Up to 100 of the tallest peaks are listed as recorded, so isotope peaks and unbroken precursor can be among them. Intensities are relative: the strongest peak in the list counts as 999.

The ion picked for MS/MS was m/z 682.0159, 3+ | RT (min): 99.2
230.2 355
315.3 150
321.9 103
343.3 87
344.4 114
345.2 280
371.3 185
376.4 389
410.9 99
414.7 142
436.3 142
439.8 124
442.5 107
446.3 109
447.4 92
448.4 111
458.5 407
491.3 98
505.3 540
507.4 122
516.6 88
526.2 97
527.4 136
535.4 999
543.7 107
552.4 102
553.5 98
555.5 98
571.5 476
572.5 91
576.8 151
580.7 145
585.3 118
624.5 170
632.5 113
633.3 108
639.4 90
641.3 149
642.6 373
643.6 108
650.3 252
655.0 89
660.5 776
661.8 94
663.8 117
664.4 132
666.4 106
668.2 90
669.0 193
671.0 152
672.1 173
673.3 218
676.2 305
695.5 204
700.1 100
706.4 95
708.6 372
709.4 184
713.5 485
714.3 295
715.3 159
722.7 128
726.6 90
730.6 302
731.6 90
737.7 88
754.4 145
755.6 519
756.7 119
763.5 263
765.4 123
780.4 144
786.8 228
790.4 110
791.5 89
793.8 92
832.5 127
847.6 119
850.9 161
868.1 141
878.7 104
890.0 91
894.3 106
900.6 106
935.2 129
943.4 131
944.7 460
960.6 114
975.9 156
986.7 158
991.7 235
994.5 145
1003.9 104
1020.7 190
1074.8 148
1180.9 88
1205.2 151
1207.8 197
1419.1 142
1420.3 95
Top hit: [TMT6plex]-DILHPPEVELDVTC[Carbamidomethyl]R and a sodium ion in place of a proton (+21.982 Da), position not fixed by the fragments (0.90)
Protein: Titin (Ttn, A2ASS6)
Protein positions: 19690-19704
Species: Mus musculus
Fragment ions:
436.3	y3
535.4	y4
650.3	y5
763.5	y6
669.0	y11²⁺
737.7	y12²⁺
458.5	b2
571.5	b3
708.6	b4
527.4	b7²⁺
755.6	b11²⁺
676.2	parent-H2O³⁺
572.5	b3 13C
709.4	b4 13C

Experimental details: The sample was taken from Mus musculus. Sample conditions: strain: Diversity Outbred; material: heart; mixed in run: 10 mice of ages 6, 12 and 18 months, both sexes. Proteolysis was carried out with trypsin. These are CID spectra acquired on Orbitrap Fusion. Low-resolution MS/MS; allow 0.5 m/z on fragment masses.